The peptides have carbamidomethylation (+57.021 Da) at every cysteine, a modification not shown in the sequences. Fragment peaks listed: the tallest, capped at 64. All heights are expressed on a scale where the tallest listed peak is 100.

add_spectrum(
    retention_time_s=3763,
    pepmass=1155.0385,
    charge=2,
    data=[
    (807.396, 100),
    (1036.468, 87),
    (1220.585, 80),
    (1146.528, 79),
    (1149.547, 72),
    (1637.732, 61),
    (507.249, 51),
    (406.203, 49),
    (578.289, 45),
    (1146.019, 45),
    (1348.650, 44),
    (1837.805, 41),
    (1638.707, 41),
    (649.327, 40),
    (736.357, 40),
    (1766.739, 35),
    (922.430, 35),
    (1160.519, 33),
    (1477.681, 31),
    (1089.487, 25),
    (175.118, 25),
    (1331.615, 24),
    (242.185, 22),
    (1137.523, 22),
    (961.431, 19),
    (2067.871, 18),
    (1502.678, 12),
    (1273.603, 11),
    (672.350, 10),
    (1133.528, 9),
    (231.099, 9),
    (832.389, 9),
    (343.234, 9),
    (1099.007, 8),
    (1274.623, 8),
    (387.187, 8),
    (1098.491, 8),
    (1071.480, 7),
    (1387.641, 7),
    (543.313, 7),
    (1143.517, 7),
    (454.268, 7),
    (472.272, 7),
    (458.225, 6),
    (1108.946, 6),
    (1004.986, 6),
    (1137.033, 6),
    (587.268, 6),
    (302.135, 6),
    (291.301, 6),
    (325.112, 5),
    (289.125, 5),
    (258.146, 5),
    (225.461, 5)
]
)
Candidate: LKTEAECEQALNDASAATGSSR (prob. 99%)
Modifications: only the fixed ones; Calculated monoisotopic mass: 2308.0601 Da; Share of listed intensity explained: 89%; Backbone bonds with an ion: 19 of 21; Protein: G domain-containing protein (NEMVEDRAFT_v1g218210, A7SVQ4); Location: 291-312; Measured neutral mass: 2308.062 Da
Fragment annotation: 175.118 -> y1+, 406.203 -> y4+, 507.249 -> y5+, 578.289 -> y6+, 649.327 -> y7+, 736.357 -> y8+, 807.396 -> y9+, 922.430 -> y10+, 1036.468 -> y11+, 1149.547 -> y12+, 1220.585 -> y13+, 1348.650 -> y14+, 1477.681 -> y15+, 1637.732 -> y16+, 1766.739 -> y17+, 1837.805 -> y18+, 2067.871 -> y20+, 1098.491 -> y21++, 242.185 -> b2+, 343.234 -> b3+, 472.272 -> b4+, 543.313 -> b5+, 672.350 -> b6+, 832.389 -> b7+, 961.431 -> b8+, 1089.487 -> b9+, 1160.519 -> b10+, 1273.603 -> b11+, 1387.641 -> b12+, 1502.678 -> b13+, 1331.615 -> y14-NH3+, 454.268 -> b4-H2O+, 1071.480 -> b9-H2O+, 1143.517 -> b10-NH3+, 1146.019 -> precursor-H2O++, 1146.528 -> precursor-NH3++, 231.099 -> int(TE), 302.135 -> int(TEA)

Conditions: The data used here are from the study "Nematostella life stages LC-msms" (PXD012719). Sample organism: Nematostella vectensis. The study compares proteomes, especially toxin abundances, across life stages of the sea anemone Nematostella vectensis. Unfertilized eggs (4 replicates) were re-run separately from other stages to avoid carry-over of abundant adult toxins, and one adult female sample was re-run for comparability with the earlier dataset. Proteins were cut into peptides with trypsin. MS/MS on Q Exactive, fragmentation by HCD.